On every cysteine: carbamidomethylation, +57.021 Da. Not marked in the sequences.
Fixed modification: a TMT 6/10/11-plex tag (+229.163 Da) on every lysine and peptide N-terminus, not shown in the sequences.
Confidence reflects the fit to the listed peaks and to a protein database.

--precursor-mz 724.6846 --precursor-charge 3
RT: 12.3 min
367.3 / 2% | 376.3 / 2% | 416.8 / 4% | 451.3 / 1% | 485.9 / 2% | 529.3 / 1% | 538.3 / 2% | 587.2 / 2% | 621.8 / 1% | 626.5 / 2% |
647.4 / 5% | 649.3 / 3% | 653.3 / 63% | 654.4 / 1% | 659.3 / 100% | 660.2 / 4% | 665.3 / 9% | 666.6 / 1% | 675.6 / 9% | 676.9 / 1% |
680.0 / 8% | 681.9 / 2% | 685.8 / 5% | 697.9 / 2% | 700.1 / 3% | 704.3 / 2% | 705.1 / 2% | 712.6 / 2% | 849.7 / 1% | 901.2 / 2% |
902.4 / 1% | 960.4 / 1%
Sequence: SEEEQS[Phospho]SSS[Phospho]VKK [30%]; else SEEEQS[Phospho]SS[Phospho]SVKK [25%]; else SEEEQS[Phospho]S[Phospho]SSVKK [20%]; else SEEEQSSS[Phospho]S[Phospho]VKK [5%]
Positional isomers that this scan does not fully resolve.
Fragment matches for the leading candidate:
367.3  y2^2
685.8  y8-H3PO4^2

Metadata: Organism of origin: Homo sapiens. Experimental condition: strain: HEK293T; material: cells; extract: phosphopeptide enrichment (Fe-NTA); fraction: 2. Digested with trypsin. How were the spectra acquired? On Orbitrap Fusion Lumos, using CID. The fragment scans are low resolution (about ±0.5 m/z).